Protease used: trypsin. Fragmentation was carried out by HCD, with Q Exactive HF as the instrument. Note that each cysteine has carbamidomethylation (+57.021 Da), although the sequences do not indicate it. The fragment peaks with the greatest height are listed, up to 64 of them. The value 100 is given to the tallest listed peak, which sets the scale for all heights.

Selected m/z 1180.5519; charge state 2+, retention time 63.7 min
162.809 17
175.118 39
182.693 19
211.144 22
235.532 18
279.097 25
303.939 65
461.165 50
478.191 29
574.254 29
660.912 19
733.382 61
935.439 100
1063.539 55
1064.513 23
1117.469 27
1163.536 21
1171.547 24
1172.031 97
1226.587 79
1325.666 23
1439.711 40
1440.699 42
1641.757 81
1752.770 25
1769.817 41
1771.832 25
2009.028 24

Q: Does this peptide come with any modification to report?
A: No reportable modification.

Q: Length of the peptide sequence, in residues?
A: Residues: 19.

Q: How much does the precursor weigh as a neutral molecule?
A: 2359.089 Da, the result of (m/z minus 1.00728) times 2.

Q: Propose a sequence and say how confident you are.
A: QAYDLQSDNVYKSDLQWMR, almost certain, 99%

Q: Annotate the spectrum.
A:
* 175.118 = y_1
* 279.097 = int YD
* 461.165 = b_4-NH3
* 478.191 = b_4
* 574.254 = b_5-NH3
* 733.382 = y_5
* 935.439 = y_7
* 1063.539 = y_8
* 1117.469 = b_10-NH3
* 1171.547 = parent-H2O²⁺
* 1172.031 = parent-NH3²⁺
* 1226.587 = y_9
* 1325.666 = y_10
* 1439.711 = y_11
* 1641.757 = y_13
* 1752.770 = y_14-NH3
* 1769.817 = y_14